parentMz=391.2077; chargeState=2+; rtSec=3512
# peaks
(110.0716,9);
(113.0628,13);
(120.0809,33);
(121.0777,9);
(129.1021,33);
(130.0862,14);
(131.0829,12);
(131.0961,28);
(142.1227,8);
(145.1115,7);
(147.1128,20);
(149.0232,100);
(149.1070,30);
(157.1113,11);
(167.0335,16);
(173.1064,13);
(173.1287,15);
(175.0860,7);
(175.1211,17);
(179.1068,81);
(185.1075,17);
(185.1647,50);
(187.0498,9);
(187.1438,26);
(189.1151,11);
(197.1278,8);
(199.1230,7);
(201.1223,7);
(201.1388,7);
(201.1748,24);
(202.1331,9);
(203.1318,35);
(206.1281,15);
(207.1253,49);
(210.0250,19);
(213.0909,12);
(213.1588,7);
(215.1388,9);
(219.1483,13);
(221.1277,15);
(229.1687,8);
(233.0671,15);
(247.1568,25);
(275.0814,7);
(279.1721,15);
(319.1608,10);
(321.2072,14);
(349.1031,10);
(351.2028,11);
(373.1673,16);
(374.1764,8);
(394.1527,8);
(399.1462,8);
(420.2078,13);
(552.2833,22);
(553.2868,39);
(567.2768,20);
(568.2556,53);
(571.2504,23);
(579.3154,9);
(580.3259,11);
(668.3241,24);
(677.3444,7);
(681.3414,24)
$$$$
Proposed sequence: ITFTDGK
How sure: 90%
PTMs: none | Precursor error: -1.2 ppm | Intensity explained: 17% | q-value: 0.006 | From protein: Dirigent protein (LOC112291423, A0A2K1JFW9) | Location: 164-170 | Precursor neutral mass: 780.401 Da | Stretches of unproven order: D5-G6
Peak annotations:
F immonium	120.0809
y1-H2O	129.1021
y1-NH3	130.0862
y1	147.1128
a2	187.1438
b2-H2O	197.1278
b2	215.1388
y3	319.1608
y4	420.2078
y5	567.2768
y6	668.3241

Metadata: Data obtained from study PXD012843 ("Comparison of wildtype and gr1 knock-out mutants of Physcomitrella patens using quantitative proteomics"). In terms of species, the sample is from Physcomitrium patens. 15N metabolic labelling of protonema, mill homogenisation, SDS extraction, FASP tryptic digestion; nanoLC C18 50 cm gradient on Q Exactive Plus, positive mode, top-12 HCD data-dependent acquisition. Sample conditions: material: protonema; treatment: low light; mixed genotypes: wild type background (plastid roGFP2 sensor line) and gr1 knockout. Proteolysis was carried out with trypsin. Precursors were fragmented using HCD.